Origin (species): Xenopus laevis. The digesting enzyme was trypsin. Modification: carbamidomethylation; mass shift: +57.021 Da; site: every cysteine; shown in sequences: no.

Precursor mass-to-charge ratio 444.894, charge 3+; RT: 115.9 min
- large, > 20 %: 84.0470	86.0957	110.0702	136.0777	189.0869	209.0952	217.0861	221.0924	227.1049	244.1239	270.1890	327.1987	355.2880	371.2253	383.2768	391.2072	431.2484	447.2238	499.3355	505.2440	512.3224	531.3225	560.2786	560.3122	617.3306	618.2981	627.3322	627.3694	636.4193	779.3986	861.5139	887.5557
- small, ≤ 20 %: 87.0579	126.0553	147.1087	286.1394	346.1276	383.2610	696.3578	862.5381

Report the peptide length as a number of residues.
Number of residues: 11.

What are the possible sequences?
RLIEDSNNPM[Oxidation]K
ID confidence: 99%

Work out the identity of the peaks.
y3 391.2072, imm E-H2O 84.0470, b3 383.2768, y3-CH4SO 327.1987, b2 270.1890, b5 627.3322, imm L/I 86.0957, y4 505.2440, b4 512.3224, a3 355.2880, imm N 87.0579, y1 147.1087, b6-H2O 696.3578